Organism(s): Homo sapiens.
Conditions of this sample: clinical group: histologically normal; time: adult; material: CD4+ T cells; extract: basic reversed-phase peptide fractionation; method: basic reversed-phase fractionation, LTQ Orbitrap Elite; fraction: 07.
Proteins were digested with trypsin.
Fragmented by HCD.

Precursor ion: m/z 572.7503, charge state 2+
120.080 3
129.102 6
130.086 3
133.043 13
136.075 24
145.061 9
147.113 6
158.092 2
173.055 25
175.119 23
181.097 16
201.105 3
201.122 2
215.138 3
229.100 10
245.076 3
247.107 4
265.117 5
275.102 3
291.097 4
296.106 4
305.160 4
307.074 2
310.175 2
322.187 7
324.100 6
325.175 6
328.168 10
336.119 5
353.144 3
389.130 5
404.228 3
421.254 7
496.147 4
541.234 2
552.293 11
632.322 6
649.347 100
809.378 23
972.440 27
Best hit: [Carbamyl]-EYC[Carbamidomethyl]PMVFR
Posterior probability: 99%
Chemical formula: C50H73N13O14S2
Precursor neutral mass: 1143.486 Da
Order not shown by the fragments: none
Explained peaks: 175.119: y1+, 322.187: y2+, 421.254: y3+, 552.293: y4+, 649.347: y5+, 325.175: y5++, 809.378: y6+, 972.440: y7+, 173.055: b1+, 336.119: b2+, 496.147: b3+, 158.092: y1-NH3+, 305.160: y2-NH3+, 404.228: y3-NH3+, 632.322: y5-NH3+, 145.061: a1+, 201.105: internal PM-CO, 229.100: internal PM, 296.106: internal YC[Carbamidomethyl]-CO, 324.100: internal YC[Carbamidomethyl], 328.168: internal PMV, 389.130: internal C[Carbamidomethyl]PM, 120.080: Imm-F, 133.043: Imm-C(cam), 136.075: Imm-Y